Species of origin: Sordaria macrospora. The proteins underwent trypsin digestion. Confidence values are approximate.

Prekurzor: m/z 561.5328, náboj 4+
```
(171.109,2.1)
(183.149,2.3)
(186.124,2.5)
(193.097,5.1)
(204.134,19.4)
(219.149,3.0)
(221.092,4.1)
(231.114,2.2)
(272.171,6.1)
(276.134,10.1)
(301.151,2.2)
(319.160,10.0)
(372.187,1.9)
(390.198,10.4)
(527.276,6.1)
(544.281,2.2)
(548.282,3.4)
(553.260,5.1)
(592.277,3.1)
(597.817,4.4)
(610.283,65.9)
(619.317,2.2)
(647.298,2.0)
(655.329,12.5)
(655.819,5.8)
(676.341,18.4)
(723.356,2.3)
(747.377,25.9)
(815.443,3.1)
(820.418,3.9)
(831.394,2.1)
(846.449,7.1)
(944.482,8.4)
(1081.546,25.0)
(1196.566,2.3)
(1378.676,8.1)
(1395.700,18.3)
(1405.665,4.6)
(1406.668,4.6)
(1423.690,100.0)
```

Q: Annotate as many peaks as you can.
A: 1423.690 = b_12 | 610.283 = y_6 | 1081.546 = b_9 | 204.134 = y_2 | 1395.700 = a_12 | 655.329 = b_11^2+ | 390.198 = y_4 | 319.160 = y_3 | 944.482 = b_8 | 553.260 = y_5 | 193.097 = internal-GY-CO | 1406.668 = b_12-NH3 | 597.817 = b_10^2+ | 221.092 = internal-GY | 820.418 = y_8 | 815.443 = b_7 | 592.277 = y_6-H2O | 186.124 = y_2-H2O | 301.151 = y_3-H2O | 372.187 = y_4-H2O

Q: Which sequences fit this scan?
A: LGVYRPEEHIDNPLGYADGK - very strong, 99%

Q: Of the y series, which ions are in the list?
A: y2, y3, y4, y5, y6 and y8.

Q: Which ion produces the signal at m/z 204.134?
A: The ion at m/z 204.134 is y_2, corresponding to the last 2 residues (GK), charge 1+.

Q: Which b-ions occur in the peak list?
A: b7, b8, b9, b10, b11 and b12.